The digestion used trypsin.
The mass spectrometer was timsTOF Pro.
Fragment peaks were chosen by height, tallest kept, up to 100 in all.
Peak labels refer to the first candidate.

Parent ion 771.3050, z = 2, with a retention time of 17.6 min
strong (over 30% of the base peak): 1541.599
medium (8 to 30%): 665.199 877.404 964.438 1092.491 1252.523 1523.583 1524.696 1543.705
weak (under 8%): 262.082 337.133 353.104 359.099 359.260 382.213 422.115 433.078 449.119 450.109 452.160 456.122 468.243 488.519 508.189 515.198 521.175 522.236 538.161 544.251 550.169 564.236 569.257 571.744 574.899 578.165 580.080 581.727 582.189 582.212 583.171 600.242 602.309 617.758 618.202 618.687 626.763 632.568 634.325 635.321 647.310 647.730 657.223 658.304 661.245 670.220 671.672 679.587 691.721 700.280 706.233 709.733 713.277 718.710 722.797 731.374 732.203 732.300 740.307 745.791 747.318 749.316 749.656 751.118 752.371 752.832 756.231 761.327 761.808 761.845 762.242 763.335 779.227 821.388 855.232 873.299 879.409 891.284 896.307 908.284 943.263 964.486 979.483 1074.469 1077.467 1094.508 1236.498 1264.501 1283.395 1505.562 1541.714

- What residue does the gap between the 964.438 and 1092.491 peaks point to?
  For a gap of 128.053, the match is glutamine (Q), with residue mass 128.059.

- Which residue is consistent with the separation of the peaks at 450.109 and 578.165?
  Subtraction gives 128.056, which matches the residue mass of glutamine (Q) (128.059).

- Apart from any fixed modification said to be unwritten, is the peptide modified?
  Yes. On the peptide: carbamidomethylation on C1, carbamidomethylation on C3 and carbamidomethylation on C9.

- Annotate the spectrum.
  - y3 +VIK, 359.260
- y5 +C(+57.02)D, 634.325
- y8 +GGE, 877.404
- y9 +S, 964.438
- y10 +Q, 1092.491
- y11 +C(+57.02), 1252.523
- y11++, 626.763
- b3 +C(+57.02)EC(+57.02), 450.109
- b4 +Q, 578.165
- b5 +S, 665.199
- b8 +GGE, 908.284
- y10-H2O, 1074.469
- y11-H2O++, 617.758
- a2, 262.082
- a3, 422.115
- a4, 550.169
- p, 1541.599

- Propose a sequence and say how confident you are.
  C(+57.02)EC(+57.02)QSGGEC(+57.02)DVIK (0.99)

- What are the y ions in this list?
  y3, y5, y8, y9, y10 and y11.